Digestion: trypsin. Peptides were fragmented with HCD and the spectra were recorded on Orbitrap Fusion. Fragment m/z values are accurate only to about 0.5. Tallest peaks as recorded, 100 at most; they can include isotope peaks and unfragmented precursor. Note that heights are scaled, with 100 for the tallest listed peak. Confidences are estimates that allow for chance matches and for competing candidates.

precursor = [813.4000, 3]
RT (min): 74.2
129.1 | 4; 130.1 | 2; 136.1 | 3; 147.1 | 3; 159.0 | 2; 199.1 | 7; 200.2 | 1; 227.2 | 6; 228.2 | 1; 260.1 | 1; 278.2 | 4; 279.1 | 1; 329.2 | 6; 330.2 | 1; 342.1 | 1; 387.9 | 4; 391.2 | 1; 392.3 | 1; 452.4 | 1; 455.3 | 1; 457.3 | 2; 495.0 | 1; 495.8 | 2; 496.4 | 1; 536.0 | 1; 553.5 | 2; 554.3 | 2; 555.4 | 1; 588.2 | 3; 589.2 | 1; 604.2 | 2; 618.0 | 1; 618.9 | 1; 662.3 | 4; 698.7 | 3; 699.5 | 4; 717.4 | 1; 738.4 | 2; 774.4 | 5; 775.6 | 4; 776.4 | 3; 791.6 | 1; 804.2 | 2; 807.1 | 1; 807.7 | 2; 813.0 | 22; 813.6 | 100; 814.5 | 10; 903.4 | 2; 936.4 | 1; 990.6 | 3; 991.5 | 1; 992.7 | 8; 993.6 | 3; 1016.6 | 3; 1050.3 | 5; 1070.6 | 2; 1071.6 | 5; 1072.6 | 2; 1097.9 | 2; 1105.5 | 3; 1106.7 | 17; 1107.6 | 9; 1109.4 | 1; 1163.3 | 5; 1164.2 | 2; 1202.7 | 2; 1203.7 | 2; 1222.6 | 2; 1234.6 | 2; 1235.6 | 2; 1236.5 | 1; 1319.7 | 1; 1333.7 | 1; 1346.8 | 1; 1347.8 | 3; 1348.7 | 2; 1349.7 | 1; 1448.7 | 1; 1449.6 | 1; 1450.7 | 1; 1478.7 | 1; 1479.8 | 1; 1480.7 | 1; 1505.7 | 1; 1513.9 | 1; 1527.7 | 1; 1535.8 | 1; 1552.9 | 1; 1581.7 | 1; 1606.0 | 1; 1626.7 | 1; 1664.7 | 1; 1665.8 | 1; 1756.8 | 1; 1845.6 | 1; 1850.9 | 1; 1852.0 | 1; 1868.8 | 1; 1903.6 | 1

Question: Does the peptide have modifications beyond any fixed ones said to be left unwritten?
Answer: None to report.

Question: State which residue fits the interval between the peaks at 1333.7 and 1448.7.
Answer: The interval measures 115.0 and matches aspartate (D), residue mass 115.0.

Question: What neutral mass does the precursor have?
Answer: 2437.178 Da, the result of (m/z minus 1.00728) times 3.

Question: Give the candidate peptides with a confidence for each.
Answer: {"ILIDIREYWMDSEGEMKPGR": "99%"}

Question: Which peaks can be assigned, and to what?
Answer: 1106.7 = y18^2 | 992.7 = y16^2 | 199.1 = a2 | 329.2 = y3 | 227.2 = b2 | 1050.3 = y17^2 | 774.4 = y7 | 1163.3 = y19^2 | 387.9 = y7^2 | 662.3 = y16^3 | 1105.5 = y10 | 588.2 = y5 | 1016.6 = b8 | 990.6 = y9 | 136.1 = Y immonium | 495.8 = y9^2 | 1202.7 = b9 | 807.7 = parent-18^3 | 159.0 = W immonium | 457.3 = y4 | 1203.7 = b9 M+1 | 553.5 = y10^2 | 903.4 = y8 | 738.4 = y18^3 | 991.5 = y9 M+1 | 589.2 = y5 M+1 | 717.4 = y6 | 1333.7 = b10 | 455.3 = b4 | 1448.7 = b11 | 452.4 = y8^2 | 1449.6 = b11 M+1 | 1850.9 = b15 | 1535.8 = b12

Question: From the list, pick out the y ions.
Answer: y3, y4, y5, y6, y7, y8, y9, y10, y16, y17, y18 and y19.

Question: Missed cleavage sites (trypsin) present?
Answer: Total missed: 1 (after R6).

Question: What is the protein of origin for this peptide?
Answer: Activated RNA polymerase II transcriptional coactivator p15 (Sub1, P11031), residues 81 to 100.